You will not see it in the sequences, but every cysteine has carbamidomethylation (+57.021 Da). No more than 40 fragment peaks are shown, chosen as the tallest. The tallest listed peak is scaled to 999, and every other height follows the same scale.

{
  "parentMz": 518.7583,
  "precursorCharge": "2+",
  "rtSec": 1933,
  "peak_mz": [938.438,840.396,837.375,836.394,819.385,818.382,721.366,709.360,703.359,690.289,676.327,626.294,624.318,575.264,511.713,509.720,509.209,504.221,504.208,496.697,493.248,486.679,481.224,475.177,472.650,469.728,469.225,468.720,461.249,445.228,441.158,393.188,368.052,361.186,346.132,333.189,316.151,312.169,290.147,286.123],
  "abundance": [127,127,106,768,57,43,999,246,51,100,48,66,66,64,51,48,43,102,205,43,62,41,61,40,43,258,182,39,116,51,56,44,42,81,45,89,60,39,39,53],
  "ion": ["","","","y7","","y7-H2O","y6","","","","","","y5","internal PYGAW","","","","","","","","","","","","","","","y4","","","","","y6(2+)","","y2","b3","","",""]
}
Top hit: SIDPYGAWK, secure
Modifications: none
Theoretical neutral mass: 1035.5025 Da
Error: -0.5 ppm
Intensity explained: 48%
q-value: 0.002
From protein: Alanine dehydrogenase (CCNA_03689, A0A0H3CC84)
Residues: 362-370
Protein's organism: Caulobacter vibrioides

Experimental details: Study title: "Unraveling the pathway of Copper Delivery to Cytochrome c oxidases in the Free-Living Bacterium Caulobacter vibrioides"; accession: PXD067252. The biological source of the sample is Caulobacter vibrioides NA1000. Conditions of this sample: strain: NA1000; material: whole cells. Cleaved with trypsin. The data come from timsTOF Pro.